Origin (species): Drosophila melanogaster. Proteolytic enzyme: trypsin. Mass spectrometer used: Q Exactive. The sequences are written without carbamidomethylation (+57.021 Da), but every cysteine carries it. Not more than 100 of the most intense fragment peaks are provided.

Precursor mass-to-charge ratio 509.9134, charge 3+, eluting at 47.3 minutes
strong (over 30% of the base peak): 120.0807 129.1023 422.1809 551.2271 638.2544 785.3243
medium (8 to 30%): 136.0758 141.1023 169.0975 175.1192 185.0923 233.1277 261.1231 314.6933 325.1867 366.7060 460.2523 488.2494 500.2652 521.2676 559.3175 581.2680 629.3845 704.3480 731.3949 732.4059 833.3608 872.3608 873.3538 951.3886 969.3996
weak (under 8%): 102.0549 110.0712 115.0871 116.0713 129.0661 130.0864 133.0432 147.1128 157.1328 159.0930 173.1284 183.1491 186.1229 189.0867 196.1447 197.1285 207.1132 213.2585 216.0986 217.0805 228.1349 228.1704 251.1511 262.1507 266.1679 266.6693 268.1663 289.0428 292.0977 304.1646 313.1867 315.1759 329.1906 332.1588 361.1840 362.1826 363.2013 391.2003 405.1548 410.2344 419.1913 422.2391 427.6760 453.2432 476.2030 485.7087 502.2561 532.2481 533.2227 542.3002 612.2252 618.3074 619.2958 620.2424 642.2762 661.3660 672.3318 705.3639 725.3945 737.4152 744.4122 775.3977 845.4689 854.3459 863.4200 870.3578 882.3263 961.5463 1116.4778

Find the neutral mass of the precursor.
By the relation M = (m/z − 1.00728) × 3, M is 1526.718 Da.

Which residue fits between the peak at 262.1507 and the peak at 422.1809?
The spacing of 160.0302 matches cysteine (C) with carbamidomethylation, whose residue mass is 160.0306.

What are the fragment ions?
102.0549: E immonium
120.0807: F immonium
133.0432: C(cam) immonium
136.0758: Y immonium
141.1023: b(3)-H2O^2
169.0975: int AP
175.1192: y(1)
185.0923: int PS
189.0867: int SE-CO
217.0805: int SE
228.1704: b(2)
233.1277: int PY-CO
261.1231: int PY
262.1507: y(2)
332.1588: int APY
363.2013: b(7)-H2O^2
405.1548: y(3)-NH3
419.1913: int PSFS
422.1809: y(3)
427.6760: y(7)-H2O^2
460.2523: int KAPY
476.2030: y(8)-H2O^2
542.3002: b(5)-NH3
551.2271: y(4)
559.3175: b(5)
620.2424: y(5)-H2O
638.2544: y(5)
642.2762: y(11)-NH3^2
725.3945: b(7)-H2O
785.3243: y(6)
854.3459: y(7)-H2O
872.3608: y(7)
951.3886: y(8)-H2O
969.3996: y(8)

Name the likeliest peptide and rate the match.
VKAPYPSFSECSR
How sure: 0.99

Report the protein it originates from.
GH07855p (anon-WO0140519.78, Q7K2U6), residues 191 to 203.

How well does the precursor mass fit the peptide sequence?
m/z (calc) = 509.9135; error = -0.3 ppm.

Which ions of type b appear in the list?
b2 and b5.

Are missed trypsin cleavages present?
1 missed: after K2.